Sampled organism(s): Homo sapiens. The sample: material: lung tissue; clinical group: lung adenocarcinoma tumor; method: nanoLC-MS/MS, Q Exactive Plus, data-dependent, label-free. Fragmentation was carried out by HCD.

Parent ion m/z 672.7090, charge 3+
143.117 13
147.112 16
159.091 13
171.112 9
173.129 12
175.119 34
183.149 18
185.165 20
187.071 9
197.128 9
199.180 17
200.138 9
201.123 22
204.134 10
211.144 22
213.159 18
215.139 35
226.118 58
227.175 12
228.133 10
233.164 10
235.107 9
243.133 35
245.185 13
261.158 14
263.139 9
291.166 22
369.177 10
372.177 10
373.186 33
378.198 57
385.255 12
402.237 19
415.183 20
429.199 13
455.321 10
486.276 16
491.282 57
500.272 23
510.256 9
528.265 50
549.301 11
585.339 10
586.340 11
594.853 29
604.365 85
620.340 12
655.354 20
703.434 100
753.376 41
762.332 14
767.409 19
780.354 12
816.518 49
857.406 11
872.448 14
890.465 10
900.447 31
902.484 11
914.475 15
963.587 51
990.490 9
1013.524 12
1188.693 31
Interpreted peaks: 147.11 [y1 +K] | 204.13 [y2 +G] | 291.17 [y3 +S] | 378.20 [y4 +S] | 491.28 [y5 +I] | 604.37 [y6 +L] | 703.43 [y7 +V] | 816.52 [y8 +L] | 963.59 [y9 +F] | 1188.69 [y11 +PQ] | 594.85 [y11++] | 586.34 [y11-NH3++] | 372.18 [int(IEE)] | 373.19 [int(PQF)] | 415.18 [int(EEGV)] | 429.20 [int(IEEG)] | 585.34 [int(PQFLV)]
Proposed sequence: GSRIEEGVPQFLVLISSGK
P(correct): 99%
Could also be: nothing close
PTMs: none
Theoretical neutral mass: 2015.1051 Da
Mass error: +0.0 ppm
Cleavages seen: 10 of 18
Protein's organism: Homo sapiens
Stretches of unproven order: G1-V8, P9-Q10